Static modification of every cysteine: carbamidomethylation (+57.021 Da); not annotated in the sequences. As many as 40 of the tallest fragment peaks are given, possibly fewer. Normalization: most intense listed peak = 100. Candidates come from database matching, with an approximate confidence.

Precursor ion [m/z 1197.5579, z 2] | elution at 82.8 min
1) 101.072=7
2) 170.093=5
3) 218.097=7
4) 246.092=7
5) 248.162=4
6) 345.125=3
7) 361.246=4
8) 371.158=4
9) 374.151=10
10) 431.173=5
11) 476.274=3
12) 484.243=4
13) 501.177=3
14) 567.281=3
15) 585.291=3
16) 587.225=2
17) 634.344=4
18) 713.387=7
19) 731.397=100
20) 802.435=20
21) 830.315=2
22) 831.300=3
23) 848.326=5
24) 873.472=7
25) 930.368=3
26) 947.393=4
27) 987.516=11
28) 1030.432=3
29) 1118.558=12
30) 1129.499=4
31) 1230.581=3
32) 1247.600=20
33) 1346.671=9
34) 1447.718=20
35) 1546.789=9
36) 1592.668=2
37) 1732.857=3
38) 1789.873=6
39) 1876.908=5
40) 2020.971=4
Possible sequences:
* NMQGSSGGEVTVEMNAAPGTDLTK (99%)
Modifications: none; Formula: C96H160N28O39S2; Mass error: +7.2 ppm; Bond coverage: 19 of 23; Precursor neutral mass: 2393.101 Da; Order not fixed by the main ion series: N1-M2, G8-E9, G19-T20, T23-K24
Peaks accounted for:
1) 101.072=7 "Q immonium"
2) 170.093=5 "none"
3) 218.097=7 "a2"
4) 246.092=7 "b2"
5) 248.162=4 "y2"
6) 345.125=3 "none"
7) 361.246=4 "y3"
8) 371.158=4 "internal-PGTD"
9) 374.151=10 "b3"
10) 431.173=5 "b4"
11) 476.274=3 "y4"
12) 484.243=4 "internal-PGTDL"
13) 501.177=3 "b5-17"
14) 567.281=3 "none"
15) 585.291=3 "internal-PGTDLT"
16) 587.225=2 "b6-18"
17) 634.344=4 "y6"
18) 713.387=7 "y7-18"
19) 731.397=100 "y7"
20) 802.435=20 "y8"
21) 830.315=2 "b9-18"
22) 831.300=3 "b9-17"
23) 848.326=5 "b9"
24) 873.472=7 "y9"
25) 930.368=3 "b10-17"
26) 947.393=4 "b10"
27) 987.516=11 "y10"
28) 1030.432=3 "b11-18"
29) 1118.558=12 "y11"
30) 1129.499=4 "b12-18"
31) 1230.581=3 "y12-17"
32) 1247.600=20 "y12"
33) 1346.671=9 "y13"
34) 1447.718=20 "y14"
35) 1546.789=9 "y15"
36) 1592.668=2 "b16"
37) 1732.857=3 "y17"
38) 1789.873=6 "y18"
39) 1876.908=5 "y19"
40) 2020.971=4 "y21"

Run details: The analysed material came from Homo sapiens. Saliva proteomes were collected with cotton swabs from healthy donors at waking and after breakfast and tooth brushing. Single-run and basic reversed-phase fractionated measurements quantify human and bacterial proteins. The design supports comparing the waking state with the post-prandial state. Recorded for this sample: material: saliva; clinical group: healthy; fraction: 6. Proteins were proteolysed with trypsin. Method used for fragmentation: HCD.